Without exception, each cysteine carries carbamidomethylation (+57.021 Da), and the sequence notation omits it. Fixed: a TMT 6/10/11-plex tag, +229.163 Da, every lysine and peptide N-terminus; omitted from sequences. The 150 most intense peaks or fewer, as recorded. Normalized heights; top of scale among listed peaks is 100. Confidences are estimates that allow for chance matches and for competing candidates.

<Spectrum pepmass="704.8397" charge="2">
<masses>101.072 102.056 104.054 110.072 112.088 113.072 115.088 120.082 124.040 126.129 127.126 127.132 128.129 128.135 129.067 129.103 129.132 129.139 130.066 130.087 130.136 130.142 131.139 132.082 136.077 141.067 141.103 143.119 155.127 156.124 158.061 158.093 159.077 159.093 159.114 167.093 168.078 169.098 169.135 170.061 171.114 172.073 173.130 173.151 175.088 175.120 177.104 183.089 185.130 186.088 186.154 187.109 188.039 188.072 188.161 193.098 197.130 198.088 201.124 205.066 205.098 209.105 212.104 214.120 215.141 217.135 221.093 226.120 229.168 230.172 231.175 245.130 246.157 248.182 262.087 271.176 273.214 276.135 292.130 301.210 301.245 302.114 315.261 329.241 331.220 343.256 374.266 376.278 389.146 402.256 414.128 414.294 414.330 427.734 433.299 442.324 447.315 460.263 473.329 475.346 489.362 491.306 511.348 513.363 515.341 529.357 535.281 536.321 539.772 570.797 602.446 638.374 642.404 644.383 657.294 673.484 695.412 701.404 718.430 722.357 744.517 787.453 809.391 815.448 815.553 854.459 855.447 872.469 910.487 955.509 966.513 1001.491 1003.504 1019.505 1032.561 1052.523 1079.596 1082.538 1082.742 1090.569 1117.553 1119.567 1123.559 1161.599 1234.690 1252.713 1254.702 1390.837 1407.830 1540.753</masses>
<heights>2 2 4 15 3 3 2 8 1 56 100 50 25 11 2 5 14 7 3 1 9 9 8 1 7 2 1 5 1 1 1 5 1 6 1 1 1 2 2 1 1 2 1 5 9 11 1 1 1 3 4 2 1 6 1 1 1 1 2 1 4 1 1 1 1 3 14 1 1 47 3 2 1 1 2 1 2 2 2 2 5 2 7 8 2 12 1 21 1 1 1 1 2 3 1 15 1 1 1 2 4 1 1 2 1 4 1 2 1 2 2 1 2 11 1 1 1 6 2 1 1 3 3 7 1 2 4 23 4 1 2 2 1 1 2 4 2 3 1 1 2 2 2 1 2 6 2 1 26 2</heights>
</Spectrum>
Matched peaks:
  205.098 y1 +W
  276.135 y2 +A
  343.256 b1 +I
  442.324 b2 +V
  529.357 b3 +S
  644.383 b4 +D
  701.404 b5 +G
  815.448 b6 +N
  872.469 b7 +G
  1019.505 b8 +M[Oxidation]
  511.348 b3-H2O
  854.459 b7-H2O
  855.447 b7-NH3
  955.509 b8-CH4SO
  1001.491 b8-H2O
  315.261 a1
  414.330 a2
  787.453 a6
  104.054 immonium M
  159.093 immonium W
  230.172 tag ion
  126.129 tag reporter
  127.126 tag reporter
  127.132 tag reporter
  128.129 tag reporter
  128.135 tag reporter
  129.132 tag reporter
  129.139 tag reporter
  130.136 tag reporter
  130.142 tag reporter
  131.139 tag reporter
  231.175 tag ion 13C
Peptide candidates:
1. IVSDGNGM[Oxidation]NAW - secure
Mods: oxidation on M8
Intensity explained: 59%
Bond coverage: 10 of 10
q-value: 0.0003
Taxon: Gallus gallus
Observed mass: 1407.665 Da
Residues whose order the peaks leave open: none

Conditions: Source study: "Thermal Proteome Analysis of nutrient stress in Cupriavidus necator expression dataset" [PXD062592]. Origin (species): Cupriavidus necator H16. The sample: strain: H16; material: cells. Proteolysis: trypsin. The instrument in this experiment was Q Exactive. Fragment m/z values are singly charged equivalents where a charge could be assigned, and as recorded otherwise.